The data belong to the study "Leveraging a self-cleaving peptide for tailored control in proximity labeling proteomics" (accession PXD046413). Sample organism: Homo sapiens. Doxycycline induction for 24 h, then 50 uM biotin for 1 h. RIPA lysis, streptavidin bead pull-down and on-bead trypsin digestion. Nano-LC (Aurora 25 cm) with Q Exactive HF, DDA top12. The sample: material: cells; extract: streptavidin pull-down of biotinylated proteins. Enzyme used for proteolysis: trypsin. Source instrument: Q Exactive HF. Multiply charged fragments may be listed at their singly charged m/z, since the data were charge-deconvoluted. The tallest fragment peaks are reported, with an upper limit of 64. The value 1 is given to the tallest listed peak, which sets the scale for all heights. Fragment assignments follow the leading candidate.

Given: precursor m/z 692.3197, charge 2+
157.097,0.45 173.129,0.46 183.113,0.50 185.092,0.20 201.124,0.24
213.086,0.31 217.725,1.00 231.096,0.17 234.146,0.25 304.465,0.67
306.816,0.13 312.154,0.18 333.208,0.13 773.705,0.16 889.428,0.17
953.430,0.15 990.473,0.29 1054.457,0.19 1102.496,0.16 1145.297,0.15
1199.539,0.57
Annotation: 173.129 a2, 183.113 b2-H2O, 201.124 b2, 234.146 y2, 312.154 b3-H2O, 889.428 y8-CH4SO, 953.430 y8, 990.473 y9-CH4SO
Likeliest peptide: VTETEDTQM[Oxidation]VSK
Estimated probability: 0.90
Could also be: none found
Chemical formula: C55H94N14O25S | Theoretical neutral mass: 1382.6235 Da | Error: +1.0 ppm | Bonds covered: 3 of 11 | From protein: Microtubule-associated tumor suppressor 1 (MTUS1, Q9ULD2) | Location: 371-382 | Protein's organism: Homo sapiens | Order taken from the database: V1-T2, E3-T4, E5-V10, S11-K12